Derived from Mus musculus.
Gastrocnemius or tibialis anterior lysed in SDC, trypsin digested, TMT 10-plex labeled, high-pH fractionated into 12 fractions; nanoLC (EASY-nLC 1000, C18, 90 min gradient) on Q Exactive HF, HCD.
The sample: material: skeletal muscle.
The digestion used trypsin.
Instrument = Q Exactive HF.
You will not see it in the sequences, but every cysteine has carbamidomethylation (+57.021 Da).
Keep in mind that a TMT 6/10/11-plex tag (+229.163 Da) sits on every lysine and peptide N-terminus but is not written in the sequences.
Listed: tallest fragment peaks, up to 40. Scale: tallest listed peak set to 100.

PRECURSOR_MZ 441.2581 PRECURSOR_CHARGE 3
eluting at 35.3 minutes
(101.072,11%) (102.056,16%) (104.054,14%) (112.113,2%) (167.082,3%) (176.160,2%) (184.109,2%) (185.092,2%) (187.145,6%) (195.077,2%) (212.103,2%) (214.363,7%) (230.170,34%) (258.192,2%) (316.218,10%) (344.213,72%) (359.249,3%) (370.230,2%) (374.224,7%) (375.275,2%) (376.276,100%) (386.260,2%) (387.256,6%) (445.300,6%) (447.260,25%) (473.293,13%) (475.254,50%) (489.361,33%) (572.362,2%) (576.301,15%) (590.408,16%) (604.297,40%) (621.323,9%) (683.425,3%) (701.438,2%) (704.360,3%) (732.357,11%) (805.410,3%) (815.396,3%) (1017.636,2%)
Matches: {"NMEQTIK": "99%"}
Modifications: only the fixed ones
Precursor mass error: +3.6 ppm
Matched intensity: 85%
Bonds covered: 6 of 6
Labelled peaks:
| m/z | ion |
|---|---|
| 101.072 | immonium Q |
| 102.056 | immonium E |
| 104.054 | immonium M |
| 230.170 | tag ion |
| 316.218 | a1 |
| 344.213 | b1 |
| 359.249 | y1-NH3 |
| 376.276 | y1 |
| 447.260 | a2 |
| 475.254 | b2 |
| 489.361 | y2 |
| 576.301 | a3 |
| 590.408 | y3 |
| 604.297 | b3 |
| 701.438 | y4-NH3 |
| 704.360 | a4 |
| 732.357 | b4 |
| 815.396 | b5-H2O |